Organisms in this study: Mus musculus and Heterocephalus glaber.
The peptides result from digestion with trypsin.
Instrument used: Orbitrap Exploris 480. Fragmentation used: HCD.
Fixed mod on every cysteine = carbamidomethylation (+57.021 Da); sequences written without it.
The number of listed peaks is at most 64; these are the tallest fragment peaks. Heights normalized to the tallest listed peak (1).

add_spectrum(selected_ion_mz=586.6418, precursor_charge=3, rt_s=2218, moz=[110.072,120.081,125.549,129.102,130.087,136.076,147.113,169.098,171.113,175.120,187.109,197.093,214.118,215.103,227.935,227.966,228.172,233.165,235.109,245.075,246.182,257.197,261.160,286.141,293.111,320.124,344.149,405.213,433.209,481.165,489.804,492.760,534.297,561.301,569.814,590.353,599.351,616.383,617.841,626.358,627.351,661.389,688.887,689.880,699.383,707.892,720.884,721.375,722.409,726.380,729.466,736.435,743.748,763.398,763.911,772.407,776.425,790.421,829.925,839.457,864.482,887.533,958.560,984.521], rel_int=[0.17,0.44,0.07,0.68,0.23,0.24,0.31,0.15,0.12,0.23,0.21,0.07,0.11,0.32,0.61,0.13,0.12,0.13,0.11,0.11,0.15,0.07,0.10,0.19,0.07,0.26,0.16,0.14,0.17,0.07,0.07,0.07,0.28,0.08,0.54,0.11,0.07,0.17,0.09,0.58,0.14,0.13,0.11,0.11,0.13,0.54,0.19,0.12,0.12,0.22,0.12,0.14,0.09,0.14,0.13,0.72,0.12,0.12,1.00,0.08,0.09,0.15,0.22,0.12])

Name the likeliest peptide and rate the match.
VDEYLAWQHTALRR, probability 0.99

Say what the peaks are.
829.925 y13^2; 772.407 y12^2; 626.358 y10^2; 569.814 y9^2; 707.892 y11^2; 215.103 b2; 534.297 y8^2; 136.076 immonium Y; 175.120 y1; 187.109 a2; 110.072 immonium H; 616.383 y5; 344.149 b3; 763.398 y12-H2O^2; 736.435 y6-NH3; 763.911 y12-NH3^2; 699.383 y11-NH3^2; 245.075 internal DE; 864.482 y7-NH3; 617.841 y10-NH3^2; 561.301 y9-NH3^2; 197.093 b2-H2O
Probably co-isolated: IGDFIVKKPM[Oxidation]VLGHEASGTVVK, charge 4, m/z 586.08; its peaks: 147.113 y1; 171.113 b2; 246.182 y2; 286.141 b3; 433.209 b4; 590.353 y6; 661.389 y7